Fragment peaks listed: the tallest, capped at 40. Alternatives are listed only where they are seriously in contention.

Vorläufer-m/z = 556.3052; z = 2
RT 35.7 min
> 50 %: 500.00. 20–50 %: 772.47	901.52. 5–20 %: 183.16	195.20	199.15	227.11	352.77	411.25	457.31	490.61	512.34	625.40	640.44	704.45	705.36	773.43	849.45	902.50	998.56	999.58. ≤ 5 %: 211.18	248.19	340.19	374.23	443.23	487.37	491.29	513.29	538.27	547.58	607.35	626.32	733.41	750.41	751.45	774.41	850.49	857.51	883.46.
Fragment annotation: y2 = 248.19; y3 = 411.25; y4 = 512.34; y5 = 625.40; y6 = 772.47; y7 = 901.52; y8 = 998.56; y8++ = 500.00; b2 = 211.18; b3 = 340.19; b4 = 487.37; y5-H2O = 607.35; y7-H2O = 883.46; a2 = 183.16; y4 isotope = 513.29; y5 isotope = 626.32; y6 isotope = 773.43; y7 isotope = 902.50; y8 isotope = 999.58
Leading candidate: LPEFLTYTK - 0.99
Molecular formula: C54H82N10O15
Calculated monoisotopic mass: 1110.5961 Da
Precursor error: -0.2 ppm
Order not fixed by the main ion series: T8-K9

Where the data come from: Sample conditions: organism: enrichment culture (Acetobacterium wieringae and Comamonas sp.); material: cells; medium: H2/bicarbonate minimal medium; treatment: no isoprene; time: 10 days. The protease here was trypsin. Instrument = Orbitrap Fusion Lumos; fragmentation = HCD. The fragment scans are low resolution (about ±0.5 m/z).